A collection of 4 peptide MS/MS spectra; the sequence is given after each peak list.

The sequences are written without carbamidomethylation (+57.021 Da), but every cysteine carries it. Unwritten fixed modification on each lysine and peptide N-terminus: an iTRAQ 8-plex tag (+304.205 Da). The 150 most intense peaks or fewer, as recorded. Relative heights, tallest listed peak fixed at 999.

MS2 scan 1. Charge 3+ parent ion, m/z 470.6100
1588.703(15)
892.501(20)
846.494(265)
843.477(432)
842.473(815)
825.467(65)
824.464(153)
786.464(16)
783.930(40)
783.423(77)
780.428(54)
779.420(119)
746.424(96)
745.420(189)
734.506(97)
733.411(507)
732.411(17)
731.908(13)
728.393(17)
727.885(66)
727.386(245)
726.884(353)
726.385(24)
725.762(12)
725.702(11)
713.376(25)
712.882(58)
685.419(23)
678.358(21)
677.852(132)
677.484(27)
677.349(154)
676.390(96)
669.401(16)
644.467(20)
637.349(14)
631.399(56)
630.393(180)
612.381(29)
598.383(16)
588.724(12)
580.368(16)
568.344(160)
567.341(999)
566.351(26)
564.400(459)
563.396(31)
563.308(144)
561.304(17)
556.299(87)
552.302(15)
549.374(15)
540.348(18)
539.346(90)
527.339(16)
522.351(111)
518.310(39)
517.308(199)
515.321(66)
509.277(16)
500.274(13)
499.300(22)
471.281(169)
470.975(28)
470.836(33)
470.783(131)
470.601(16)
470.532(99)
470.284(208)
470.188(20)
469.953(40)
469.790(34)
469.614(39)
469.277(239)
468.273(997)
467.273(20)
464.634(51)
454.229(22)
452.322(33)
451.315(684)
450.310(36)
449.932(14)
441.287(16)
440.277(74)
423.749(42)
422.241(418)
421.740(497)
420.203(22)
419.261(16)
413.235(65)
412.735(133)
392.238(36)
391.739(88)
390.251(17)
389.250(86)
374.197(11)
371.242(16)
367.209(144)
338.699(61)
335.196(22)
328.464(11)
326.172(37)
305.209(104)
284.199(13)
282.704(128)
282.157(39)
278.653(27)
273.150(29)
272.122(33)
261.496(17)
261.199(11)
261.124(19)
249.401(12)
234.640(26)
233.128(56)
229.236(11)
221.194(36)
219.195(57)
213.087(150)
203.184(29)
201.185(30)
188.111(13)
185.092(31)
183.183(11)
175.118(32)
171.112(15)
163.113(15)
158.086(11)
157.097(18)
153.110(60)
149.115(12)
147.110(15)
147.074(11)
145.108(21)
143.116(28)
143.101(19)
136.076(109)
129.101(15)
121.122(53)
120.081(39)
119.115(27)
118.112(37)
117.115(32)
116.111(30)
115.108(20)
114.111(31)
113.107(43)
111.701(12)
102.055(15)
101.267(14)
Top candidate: YVPDLQTLR as its M+1 isotope - 99%
Peak assignments: y1 (175.118), y3 (389.250), y4 (517.308), y5 (630.393), y6 (745.420), y7 (842.473), y7^2+ (421.740), b1 (468.273), b2 (567.341), b4 (779.420), b5 (892.501), y3-H2O (371.242), y4-H2O (499.300), y4-NH3 (500.274), y5-H2O (612.381), y7-H2O (824.464), y7-H2O^2+ (412.735), a1 (440.277), a2 (539.346), internal-PD-CO (185.092), internal-PD (213.087), internal-PDL (326.172), internal-PDLQ (454.229), immonium Y (136.076), tag reporter (113.107), tag reporter (114.111), tag reporter (115.108), tag reporter (116.111), tag reporter (117.115), tag reporter (118.112), tag reporter (119.115), tag reporter (121.122), y3 iso1 (390.251), y7-H2O^2+ iso1 (413.235), y7^2+ iso1 (422.241), b1 iso1 (469.277), y4 iso1 (518.310), a2 iso1 (540.348), b2 iso1 (568.344), y5 iso1 (631.399), y6 iso1 (746.424), b4 iso1 (780.428), y7-H2O iso1 (825.467), y7 iso1 (843.477)

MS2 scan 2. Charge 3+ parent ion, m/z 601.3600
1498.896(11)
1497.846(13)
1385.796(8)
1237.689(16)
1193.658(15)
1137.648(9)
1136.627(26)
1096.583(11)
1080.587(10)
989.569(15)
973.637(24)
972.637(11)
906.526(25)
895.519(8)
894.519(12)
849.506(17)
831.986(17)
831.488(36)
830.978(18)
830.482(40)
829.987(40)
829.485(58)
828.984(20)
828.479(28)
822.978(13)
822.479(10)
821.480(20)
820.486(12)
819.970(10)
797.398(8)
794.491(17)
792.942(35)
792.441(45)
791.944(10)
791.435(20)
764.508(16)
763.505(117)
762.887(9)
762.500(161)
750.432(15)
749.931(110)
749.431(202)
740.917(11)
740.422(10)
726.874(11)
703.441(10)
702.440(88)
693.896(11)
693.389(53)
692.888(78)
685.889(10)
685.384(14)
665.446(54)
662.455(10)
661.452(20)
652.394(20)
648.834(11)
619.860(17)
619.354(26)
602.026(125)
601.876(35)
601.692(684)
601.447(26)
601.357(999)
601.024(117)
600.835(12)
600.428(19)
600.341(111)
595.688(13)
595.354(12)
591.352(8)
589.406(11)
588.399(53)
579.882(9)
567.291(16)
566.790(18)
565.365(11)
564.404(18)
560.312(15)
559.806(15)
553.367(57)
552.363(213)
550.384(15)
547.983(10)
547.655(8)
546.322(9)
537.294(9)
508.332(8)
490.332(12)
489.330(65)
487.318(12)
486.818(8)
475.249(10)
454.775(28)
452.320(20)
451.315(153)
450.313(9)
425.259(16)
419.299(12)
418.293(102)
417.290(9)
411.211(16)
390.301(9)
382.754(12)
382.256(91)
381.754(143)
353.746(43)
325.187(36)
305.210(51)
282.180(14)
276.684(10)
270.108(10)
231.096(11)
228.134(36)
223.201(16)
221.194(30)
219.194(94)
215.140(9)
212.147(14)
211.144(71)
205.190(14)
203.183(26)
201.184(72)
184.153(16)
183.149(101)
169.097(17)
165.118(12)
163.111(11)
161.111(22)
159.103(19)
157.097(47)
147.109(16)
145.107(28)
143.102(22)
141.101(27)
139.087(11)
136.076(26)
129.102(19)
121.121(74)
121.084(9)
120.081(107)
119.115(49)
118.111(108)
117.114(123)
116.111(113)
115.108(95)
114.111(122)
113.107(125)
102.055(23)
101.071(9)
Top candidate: LAVNFGTEITK as its M+1 isotope - 99%
Peak assignments: y1 (451.315), y2 (552.363), y2^2+ (276.684), y3 (665.446), y4 (794.491), b1 (418.293), b2 (489.330), b3 (588.399), b4 (702.440), b5 (849.506), b6 (906.526), b8 (1136.627), b7-H2O (989.569), a1 (390.301), parent-NH3^3+ (595.354), parent^3+ (601.024), immonium E (102.055), tag ion (305.210), tag reporter (113.107), tag reporter (114.111), tag reporter (115.108), tag reporter (116.111), tag reporter (117.114), tag reporter (118.111), tag reporter (119.115), tag reporter (121.121), b1 iso1 (419.299), y1 iso1 (452.320), b2 iso1 (490.332), y2 iso1 (553.367), b3 iso1 (589.406), parent-NH3^3+ iso1 (595.688), parent^3+ iso1 (601.357), parent^3+ iso2 (601.692), parent^3+ iso3 (602.026), b4 iso1 (703.441)

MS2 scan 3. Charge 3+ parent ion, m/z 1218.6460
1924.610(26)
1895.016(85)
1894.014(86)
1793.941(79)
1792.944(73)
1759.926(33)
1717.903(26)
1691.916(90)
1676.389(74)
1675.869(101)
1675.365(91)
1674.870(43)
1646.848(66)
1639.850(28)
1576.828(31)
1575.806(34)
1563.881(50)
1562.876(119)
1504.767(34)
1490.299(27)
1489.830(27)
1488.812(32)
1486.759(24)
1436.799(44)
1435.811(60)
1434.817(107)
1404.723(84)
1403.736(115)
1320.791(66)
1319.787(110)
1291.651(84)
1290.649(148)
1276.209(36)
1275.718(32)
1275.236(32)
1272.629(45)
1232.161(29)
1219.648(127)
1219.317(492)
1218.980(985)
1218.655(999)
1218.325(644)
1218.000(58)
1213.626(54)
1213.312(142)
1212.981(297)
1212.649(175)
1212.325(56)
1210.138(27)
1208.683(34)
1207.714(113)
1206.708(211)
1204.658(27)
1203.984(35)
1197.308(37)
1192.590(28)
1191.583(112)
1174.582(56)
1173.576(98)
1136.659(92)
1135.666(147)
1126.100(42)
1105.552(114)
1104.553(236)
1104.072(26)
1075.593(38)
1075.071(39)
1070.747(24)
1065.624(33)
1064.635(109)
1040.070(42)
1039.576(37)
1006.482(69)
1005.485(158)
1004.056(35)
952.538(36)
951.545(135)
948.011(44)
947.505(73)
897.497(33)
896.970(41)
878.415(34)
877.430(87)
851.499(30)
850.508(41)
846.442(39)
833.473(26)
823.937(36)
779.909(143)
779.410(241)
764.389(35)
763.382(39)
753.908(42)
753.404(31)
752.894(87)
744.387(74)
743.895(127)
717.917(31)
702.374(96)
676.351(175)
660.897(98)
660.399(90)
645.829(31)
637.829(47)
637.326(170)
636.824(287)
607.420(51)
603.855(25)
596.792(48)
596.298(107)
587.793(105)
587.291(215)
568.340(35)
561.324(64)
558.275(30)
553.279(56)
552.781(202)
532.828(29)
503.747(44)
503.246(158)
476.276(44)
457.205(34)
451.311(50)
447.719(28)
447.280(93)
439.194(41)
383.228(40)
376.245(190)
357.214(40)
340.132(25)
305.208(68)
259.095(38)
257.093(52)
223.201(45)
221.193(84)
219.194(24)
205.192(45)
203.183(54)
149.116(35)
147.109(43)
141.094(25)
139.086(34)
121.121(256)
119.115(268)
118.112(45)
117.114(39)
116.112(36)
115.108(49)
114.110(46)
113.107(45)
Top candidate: AANDSNQVSVLTAALTTEQDIAALTNERK as its M+1 isotope - 99%
Peak assignments: y1 (451.311), y2 (607.420), y4 (850.508), y5 (951.545), y5^2+ (476.276), y6 (1064.635), y6^2+ (532.828), y7 (1135.666), y7^2+ (568.340), y8 (1206.708), y8^2+ (603.855), y9 (1319.787), y9^2+ (660.399), y10 (1434.817), y10^2+ (717.917), y11 (1562.876), y12 (1691.916), y13 (1792.944), y13^2+ (896.970), y14 (1894.014), y14^2+ (947.505), y15^2+ (1004.056), y16^2+ (1039.576), y17^2+ (1075.071), b1 (376.245), b2 (447.280), b3 (561.324), b4 (676.351), b5 (763.382), b6 (877.430), b7 (1005.485), b8 (1104.553), b9 (1191.583), b10 (1290.649), b11 (1403.736), b12 (1504.767), b13 (1575.806), b14 (1646.848), b15 (1759.926), y4-NH3 (833.473), y12-NH3 (1674.870), b9-H2O (1173.576), b10-H2O (1272.629), b12-H2O (1486.759), parent-H2O^3+ (1212.325), parent-NH3^3+ (1212.649), parent^3+ (1218.325), internal-LTAA (357.214), tag ion (305.208), tag reporter (113.107), tag reporter (114.110), tag reporter (115.108), tag reporter (116.112), tag reporter (117.114), tag reporter (118.112), tag reporter (119.115), tag reporter (121.121), y9^2+ iso1 (660.897), b5 iso1 (764.389), y14^2+ iso1 (948.011), b7 iso1 (1006.482), y16^2+ iso1 (1040.070), b8 iso1 (1105.552), b9-H2O iso1 (1174.582), b9 iso1 (1192.590), y8 iso1 (1207.714), parent-NH3^3+ iso1 (1212.981), parent-NH3^3+ iso2 (1213.312), parent^3+ iso1 (1218.655), parent^3+ iso2 (1218.980), parent^3+ iso3 (1219.317), b10 iso1 (1291.651), y9 iso1 (1320.791), y10 iso1 (1435.811), y11 iso1 (1563.881), y12-NH3 iso1 (1675.869), y13 iso1 (1793.941), y14 iso1 (1895.016)

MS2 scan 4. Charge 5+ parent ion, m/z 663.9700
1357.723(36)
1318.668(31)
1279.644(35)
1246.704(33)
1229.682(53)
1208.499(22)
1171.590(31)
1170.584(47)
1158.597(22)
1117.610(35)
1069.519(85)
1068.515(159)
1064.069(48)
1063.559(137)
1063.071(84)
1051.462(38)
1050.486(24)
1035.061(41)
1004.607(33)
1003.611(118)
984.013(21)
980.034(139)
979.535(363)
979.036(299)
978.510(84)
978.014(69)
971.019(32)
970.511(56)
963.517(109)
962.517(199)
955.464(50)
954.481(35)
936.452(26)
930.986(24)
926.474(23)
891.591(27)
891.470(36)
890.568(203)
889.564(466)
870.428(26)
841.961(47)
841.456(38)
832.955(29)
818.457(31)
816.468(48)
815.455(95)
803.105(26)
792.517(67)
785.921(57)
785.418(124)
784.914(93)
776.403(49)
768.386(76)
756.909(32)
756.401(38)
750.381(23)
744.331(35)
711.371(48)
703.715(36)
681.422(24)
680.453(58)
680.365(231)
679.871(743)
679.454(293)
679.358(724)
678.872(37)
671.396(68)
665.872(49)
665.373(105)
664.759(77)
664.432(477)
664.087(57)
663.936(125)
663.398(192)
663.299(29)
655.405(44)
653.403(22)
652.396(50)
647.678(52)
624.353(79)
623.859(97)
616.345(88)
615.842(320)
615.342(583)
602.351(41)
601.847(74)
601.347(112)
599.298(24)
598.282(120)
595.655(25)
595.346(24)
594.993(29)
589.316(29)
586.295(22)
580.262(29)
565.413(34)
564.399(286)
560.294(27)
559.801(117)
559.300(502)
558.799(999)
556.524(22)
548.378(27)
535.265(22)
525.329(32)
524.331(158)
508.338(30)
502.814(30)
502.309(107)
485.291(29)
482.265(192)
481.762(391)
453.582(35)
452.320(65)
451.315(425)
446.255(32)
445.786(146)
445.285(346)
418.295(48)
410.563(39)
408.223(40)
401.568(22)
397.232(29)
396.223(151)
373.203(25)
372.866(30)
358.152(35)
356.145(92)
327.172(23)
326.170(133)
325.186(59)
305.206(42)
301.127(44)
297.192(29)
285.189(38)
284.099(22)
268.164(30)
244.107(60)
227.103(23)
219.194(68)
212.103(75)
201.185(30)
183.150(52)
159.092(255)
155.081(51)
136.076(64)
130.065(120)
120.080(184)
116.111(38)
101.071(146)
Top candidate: RDESVAPGLQPGGLTGDLGWNPLDIK as its M+2 isotope - 99%
Peak assignments: y1 (451.315), y2 (564.399), y4 (792.517), y5 (889.564), y5^2+ (445.285), y6 (1003.611), y6^2+ (502.309), y7^2+ (595.346), y8 (1246.704), y8^2+ (623.859), y16^2+ (979.036), b5 (891.470), b6 (962.517), b6^2+ (481.762), b8^2+ (558.799), b9 (1229.682), b9^2+ (615.342), b10 (1357.723), b10^2+ (679.358), b12^2+ (756.401), b13^2+ (784.914), b14^2+ (841.456), b17^2+ (978.014), b19^2+ (1063.071), y9-H2O^2+ (671.396), y16-NH3^2+ (970.511), b13-NH3^2+ (776.403), b14-NH3^2+ (832.955), internal-PG (155.081), internal-NP (212.103), internal-GW (244.107), internal-VAP (268.164), internal-WN (301.127), internal-NPL (325.186), internal-PLD (326.170), internal-GWN (358.152), internal-PGLQ (396.223), immonium Q (101.071), immonium W (159.092), tag reporter (116.111), internal-PLD iso1 (327.172), y5^2+ iso1 (445.786), y1 iso1 (452.320), b6^2+ iso1 (482.265), y6^2+ iso1 (502.814), b8^2+ iso1 (559.300), b8^2+ iso2 (559.801), b9^2+ iso1 (615.842), b9^2+ iso2 (616.345), b12^2+ iso1 (756.909), b13^2+ iso1 (785.418), b13^2+ iso2 (785.921), b14^2+ iso1 (841.961), y5 iso1 (890.568), b6 iso1 (963.517), y16-NH3^2+ iso1 (971.019), b17^2+ iso1 (978.510), y16^2+ iso1 (979.535), y16^2+ iso2 (980.034), y6 iso1 (1004.607)

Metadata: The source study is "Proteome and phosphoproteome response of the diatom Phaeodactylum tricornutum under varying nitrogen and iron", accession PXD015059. Source species: Phaeodactylum tricornutum. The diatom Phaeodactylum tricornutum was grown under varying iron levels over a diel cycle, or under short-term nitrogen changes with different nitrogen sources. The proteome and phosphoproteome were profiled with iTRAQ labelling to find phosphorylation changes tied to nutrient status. The protease used was trypsin. Acquisition instrument: LTQ Orbitrap Velos.